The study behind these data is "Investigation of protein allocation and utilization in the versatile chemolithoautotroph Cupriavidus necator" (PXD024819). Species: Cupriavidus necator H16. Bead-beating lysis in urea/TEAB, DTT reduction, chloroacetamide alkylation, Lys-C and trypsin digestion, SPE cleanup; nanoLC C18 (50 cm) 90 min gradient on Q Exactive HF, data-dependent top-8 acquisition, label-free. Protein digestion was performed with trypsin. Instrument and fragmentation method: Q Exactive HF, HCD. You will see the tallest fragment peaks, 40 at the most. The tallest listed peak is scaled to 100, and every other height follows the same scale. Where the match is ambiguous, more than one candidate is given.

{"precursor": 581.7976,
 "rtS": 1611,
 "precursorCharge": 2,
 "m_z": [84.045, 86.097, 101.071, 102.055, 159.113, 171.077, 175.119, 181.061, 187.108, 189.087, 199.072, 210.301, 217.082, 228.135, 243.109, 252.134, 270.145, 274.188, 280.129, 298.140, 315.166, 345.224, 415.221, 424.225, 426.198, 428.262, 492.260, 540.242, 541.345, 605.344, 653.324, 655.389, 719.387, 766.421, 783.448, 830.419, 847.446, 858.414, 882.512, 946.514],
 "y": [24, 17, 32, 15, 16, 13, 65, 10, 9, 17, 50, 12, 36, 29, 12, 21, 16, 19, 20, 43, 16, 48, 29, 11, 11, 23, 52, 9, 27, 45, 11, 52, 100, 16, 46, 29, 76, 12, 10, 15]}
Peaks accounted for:
m/z 84.05: immonium E-H2O
m/z 86.10: immonium L/I
m/z 101.07: immonium Q
m/z 102.06: a1
m/z 159.11: internal SV-CO
m/z 175.12: y1
m/z 187.11: internal SV
m/z 189.09: a2
m/z 199.07: b2-H2O
m/z 217.08: b2
m/z 228.14: internal VQ
m/z 243.11: internal QN
m/z 274.19: y2
m/z 298.14: b3-H2O
m/z 315.17: internal SVQ
m/z 345.22: y3
m/z 424.23: y7^2
m/z 426.20: b4-H2O
m/z 428.26: y4-CH4SO
m/z 492.26: y4
m/z 540.24: b5-H2O
m/z 541.35: y5-CH4SO
m/z 605.34: y5
m/z 653.32: b6-H2O
m/z 655.39: y6-CH4SO
m/z 719.39: y6
m/z 783.45: y7-CH4SO
m/z 830.42: y7-NH3
m/z 847.45: y7
m/z 882.51: y8-CH4SO
m/z 946.51: y8
Proposed sequence: ESVQNLM[Oxidation]AVR
Probability: 99%
Mods: oxidation on M7
Calculated monoisotopic mass: 1161.5812 Da
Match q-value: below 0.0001
Taxon: Cupriavidus necator
Measured neutral mass: 1161.581 Da
Residues whose order the peaks leave open: E1-S2